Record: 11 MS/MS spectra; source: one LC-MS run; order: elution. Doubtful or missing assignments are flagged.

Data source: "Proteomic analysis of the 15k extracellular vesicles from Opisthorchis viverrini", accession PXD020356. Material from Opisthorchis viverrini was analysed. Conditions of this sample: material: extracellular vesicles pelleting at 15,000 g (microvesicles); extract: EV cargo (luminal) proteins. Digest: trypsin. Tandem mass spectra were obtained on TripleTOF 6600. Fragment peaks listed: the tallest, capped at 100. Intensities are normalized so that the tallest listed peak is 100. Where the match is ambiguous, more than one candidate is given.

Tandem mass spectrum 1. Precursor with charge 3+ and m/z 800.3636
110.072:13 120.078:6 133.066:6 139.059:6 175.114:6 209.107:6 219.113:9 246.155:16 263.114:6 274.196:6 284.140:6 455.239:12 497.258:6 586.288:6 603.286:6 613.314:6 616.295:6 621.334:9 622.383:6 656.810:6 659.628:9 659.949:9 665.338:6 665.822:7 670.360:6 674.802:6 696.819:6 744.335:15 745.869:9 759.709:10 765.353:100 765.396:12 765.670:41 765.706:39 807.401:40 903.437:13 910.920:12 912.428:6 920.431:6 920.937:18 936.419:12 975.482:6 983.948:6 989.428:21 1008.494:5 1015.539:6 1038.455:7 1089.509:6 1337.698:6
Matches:
* AFVHWYVGEGMEEGEFREAR | moderate, 75%
What each peak is:
110.07: imm. H
120.08: imm. F
219.11: b2
246.16: y2
455.24: b4
807.40: y6
903.44: b7
1089.51: b9

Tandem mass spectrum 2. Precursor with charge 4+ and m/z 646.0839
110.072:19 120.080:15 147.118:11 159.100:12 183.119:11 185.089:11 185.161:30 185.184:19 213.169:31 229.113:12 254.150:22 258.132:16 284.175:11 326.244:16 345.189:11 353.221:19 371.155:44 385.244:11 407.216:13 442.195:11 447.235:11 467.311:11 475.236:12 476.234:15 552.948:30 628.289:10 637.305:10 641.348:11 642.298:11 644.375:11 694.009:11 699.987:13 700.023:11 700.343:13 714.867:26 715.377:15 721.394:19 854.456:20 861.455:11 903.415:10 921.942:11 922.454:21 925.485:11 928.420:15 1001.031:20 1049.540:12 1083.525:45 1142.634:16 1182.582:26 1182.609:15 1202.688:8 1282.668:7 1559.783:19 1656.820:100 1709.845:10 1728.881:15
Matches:
* VIISAPSADAPMFVVGVNHQTYHK | very high, 99%
Modifications: none | Calculated mass: 2580.3159 Da | Precursor mass error: -3.6 ppm | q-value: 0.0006
What each peak is:
110.07: imm. H
120.08: imm. F
185.16: a2
284.18: y2
326.24: b3
371.16: internal PSAD
385.24: internal IISA
442.20: internal PSADA
447.24: y3
475.24: internal PMFV
552.95: y14+++
641.35: y11++
700.02: y19+++
714.87: y12++
854.46: b9
921.94: y16++
925.49: b10
1083.53: y9
1182.61: y10
1282.67: b13-H2O
1559.78: y13
1656.82: y14
1709.85: y15-H2O

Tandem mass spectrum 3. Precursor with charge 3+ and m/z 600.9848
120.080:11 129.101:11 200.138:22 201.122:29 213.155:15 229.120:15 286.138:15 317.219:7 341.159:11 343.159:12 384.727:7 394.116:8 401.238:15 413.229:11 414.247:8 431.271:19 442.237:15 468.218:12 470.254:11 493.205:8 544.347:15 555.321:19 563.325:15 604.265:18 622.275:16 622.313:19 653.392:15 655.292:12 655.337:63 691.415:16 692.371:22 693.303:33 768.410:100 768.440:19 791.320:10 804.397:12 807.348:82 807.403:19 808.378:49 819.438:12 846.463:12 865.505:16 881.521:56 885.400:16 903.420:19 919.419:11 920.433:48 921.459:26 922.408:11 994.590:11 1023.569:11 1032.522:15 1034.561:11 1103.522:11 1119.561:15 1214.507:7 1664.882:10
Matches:
* DLKPSNLLINASC[+57.0215]DLK | high, 90%
Modifications: carbamidomethylation on C13 | Calculated mass: 1799.9451 Da | Precursor mass error: -7.0 ppm | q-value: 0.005
What each peak is:
129.10: y1-H2O
201.12: a2
229.12: b2
604.27: y5-H2O
622.28: y5
622.31: y11-NH3++
655.34: b6
768.44: b7
881.52: b8
903.42: y8-NH3
920.43: y8
994.59: b9

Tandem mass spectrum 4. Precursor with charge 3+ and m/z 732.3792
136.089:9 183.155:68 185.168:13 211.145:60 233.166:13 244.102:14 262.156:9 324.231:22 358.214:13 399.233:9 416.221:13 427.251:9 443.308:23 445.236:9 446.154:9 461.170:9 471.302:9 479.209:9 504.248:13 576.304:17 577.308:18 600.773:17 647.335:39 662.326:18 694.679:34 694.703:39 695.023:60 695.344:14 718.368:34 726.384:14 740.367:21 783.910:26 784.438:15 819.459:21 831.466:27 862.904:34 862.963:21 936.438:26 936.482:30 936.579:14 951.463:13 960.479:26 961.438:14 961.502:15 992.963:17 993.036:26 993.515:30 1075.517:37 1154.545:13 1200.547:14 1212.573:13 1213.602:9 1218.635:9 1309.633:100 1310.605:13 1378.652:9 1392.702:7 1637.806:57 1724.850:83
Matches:
* IPIFSASGLPHDEIAAQIC[+57.0215]R | very high, 99%
Modifications: carbamidomethylation on C19 | Calculated mass: 2194.1205 Da | Precursor mass error: -2.1 ppm | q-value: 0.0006
What each peak is:
211.15: b2
324.23: b3
358.21: internal PIF
416.22: y7++
471.30: b4
647.34: y5
718.37: y6
726.38: precursor-H2O+++
740.37: y13++
831.47: y7
936.44: y17++
960.48: y8
1075.52: y9
1212.57: y10
1309.63: y11
1637.81: y15
1724.85: y16

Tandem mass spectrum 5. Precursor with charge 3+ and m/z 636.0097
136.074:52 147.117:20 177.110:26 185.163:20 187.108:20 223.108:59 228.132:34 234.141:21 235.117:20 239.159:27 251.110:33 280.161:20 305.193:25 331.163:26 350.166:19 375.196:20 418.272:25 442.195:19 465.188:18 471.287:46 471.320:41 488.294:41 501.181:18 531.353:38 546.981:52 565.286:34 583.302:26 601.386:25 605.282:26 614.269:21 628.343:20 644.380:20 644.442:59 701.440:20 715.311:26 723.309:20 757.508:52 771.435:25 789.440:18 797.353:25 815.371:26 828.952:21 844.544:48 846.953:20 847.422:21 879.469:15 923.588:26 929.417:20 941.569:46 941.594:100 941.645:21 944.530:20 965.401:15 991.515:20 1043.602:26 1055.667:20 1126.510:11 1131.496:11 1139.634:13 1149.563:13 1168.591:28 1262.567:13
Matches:
* YSPVDSTTNPSLILLASK | high, 90%
Modifications: none | Calculated mass: 1905.0095 Da | Precursor mass error: -1.2 ppm | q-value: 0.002
What each peak is:
136.07: imm. Y
223.11: a2
234.14: y2
418.27: y4
531.35: y5
644.44: y6
757.51: y7
771.44: y15-NH3++
844.54: y8
923.59: y9-H2O
941.59: y9
965.40: b9
1131.50: b11-H2O
1262.57: b12

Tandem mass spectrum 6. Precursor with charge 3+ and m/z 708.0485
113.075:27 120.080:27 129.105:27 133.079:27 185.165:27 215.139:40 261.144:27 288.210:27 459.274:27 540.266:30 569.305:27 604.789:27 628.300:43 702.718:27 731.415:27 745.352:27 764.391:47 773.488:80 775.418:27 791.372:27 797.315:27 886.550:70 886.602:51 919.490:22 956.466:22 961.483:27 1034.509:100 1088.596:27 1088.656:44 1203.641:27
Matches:
* LRDENYKDTTLIMQLLR | moderate, 65%
What each peak is:
628.30: b5
791.37: b6
886.55: y7
1034.51: b8
1088.66: y9

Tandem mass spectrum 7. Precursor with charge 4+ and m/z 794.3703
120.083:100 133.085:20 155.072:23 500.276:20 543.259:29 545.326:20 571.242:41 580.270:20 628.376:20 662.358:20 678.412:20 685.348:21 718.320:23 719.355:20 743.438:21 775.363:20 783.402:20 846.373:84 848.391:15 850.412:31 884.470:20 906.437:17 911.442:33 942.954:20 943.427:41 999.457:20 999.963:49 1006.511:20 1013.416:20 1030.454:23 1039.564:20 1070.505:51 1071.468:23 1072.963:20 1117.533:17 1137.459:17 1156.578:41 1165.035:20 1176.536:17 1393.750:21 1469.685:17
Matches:
* C[+57.0215]PEALFQPSFLGMESAGIHETTYNSIM[+15.9949]K | very low, 35%
* C[+57.0215]PEALFQPSFLGM[+15.9949]ESAGIHETTYNSIMK | very low, 25%
What each peak is, assuming the first:
120.08: imm. F
543.26: a5
571.24: b5
718.32: b6
775.36: y14-H2O++
846.37: b7
906.44: y24+++
943.43: b8
999.46: y18++
1013.42: b9-NH3
1030.45: b9
1165.04: y21++

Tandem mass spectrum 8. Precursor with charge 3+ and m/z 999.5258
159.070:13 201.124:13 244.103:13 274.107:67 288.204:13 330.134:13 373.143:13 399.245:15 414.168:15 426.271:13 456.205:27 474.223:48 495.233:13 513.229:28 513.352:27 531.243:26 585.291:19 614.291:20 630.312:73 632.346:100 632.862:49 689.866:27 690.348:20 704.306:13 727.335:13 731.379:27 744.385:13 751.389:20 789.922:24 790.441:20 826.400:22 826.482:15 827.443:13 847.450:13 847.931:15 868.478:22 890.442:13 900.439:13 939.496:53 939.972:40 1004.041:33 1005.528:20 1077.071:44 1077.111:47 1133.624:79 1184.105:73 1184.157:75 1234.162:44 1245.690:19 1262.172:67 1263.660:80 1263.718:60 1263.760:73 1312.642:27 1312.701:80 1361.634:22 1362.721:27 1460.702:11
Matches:
* SGEVTGVTLFQALDSIDPPSRPTDKPLR | very high, 99%
Modifications: none | Calculated mass: 2995.5615 Da | Precursor mass error: -2.0 ppm | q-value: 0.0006
What each peak is:
201.12: internal VT
274.11: b3
288.20: y2
456.21: b5-H2O
474.22: b5
513.23: b6-H2O
513.35: y4
531.24: b6
630.31: b7
689.87: y12++
789.92: y14++
826.48: y7
847.45: y15++
939.50: y17++
1077.07: y19++
1133.62: y20++
1184.16: y21++
1245.69: y11-H2O
1262.17: y23++
1263.72: y11
1312.70: y24++

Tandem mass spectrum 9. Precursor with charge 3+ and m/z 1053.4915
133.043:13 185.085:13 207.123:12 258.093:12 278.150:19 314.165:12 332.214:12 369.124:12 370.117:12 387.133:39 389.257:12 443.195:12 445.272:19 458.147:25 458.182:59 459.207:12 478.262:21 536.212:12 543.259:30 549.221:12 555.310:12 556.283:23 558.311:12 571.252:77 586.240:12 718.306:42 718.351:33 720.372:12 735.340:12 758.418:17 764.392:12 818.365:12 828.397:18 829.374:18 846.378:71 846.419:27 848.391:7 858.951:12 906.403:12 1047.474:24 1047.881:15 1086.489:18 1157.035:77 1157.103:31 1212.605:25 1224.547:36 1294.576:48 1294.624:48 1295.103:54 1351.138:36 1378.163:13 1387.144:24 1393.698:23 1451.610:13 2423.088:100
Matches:
* C[+57.0215]PEALFQPSFLGMESAGIHETTYNSIMK | high, 90%
Modifications: carbamidomethylation on C1 | Calculated mass: 3157.4559 Da | Precursor mass error: -1.0 ppm | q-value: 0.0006
What each peak is:
133.04: a1
258.09: b2
278.15: y2
369.12: b3-H2O
387.13: b3
478.26: y4
543.26: a5
571.25: b5
846.38: b7
906.40: y16++
1047.47: precursor-H2O+++
1157.04: y21++
1294.62: y23++
1351.14: y24++
1378.16: y25-NH3++
1393.70: y12

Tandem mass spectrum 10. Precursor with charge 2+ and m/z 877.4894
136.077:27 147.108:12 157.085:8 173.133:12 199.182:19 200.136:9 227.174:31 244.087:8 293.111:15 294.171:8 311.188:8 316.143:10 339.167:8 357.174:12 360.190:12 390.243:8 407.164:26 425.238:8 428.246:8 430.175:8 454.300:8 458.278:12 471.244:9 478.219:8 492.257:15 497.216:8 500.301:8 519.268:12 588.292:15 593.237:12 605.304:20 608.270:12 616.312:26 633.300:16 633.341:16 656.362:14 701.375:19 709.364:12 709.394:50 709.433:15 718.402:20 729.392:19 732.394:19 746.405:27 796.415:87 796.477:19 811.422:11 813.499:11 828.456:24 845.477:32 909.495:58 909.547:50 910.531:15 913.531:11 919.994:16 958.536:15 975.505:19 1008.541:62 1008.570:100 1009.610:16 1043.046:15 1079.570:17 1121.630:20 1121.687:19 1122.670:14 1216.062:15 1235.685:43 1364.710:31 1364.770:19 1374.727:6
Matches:
* LLYENIVLSGGSTLFK | high, 90%
Modifications: none | Calculated mass: 1752.9662 Da | Precursor mass error: -1.1 ppm | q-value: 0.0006
What each peak is:
136.08: imm. Y
199.18: a2
227.17: b2
339.17: internal ENI-H2O
357.17: internal ENI
390.24: b3
709.39: y7
729.39: b6-NH3
746.41: b6
796.42: y8
828.46: b7-NH3
845.48: b7
909.50: y9
1008.57: y10
1235.69: y12

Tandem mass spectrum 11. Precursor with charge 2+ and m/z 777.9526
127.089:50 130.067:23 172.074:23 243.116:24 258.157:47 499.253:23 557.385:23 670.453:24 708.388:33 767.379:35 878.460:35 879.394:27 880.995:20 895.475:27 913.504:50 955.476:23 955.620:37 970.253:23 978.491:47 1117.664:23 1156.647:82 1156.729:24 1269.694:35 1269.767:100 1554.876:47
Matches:
* VWISNGDIILVGLR | low, 45%
What each peak is:
258.16: a2
557.39: y5
670.45: y6
1156.65: y11
1269.77: y12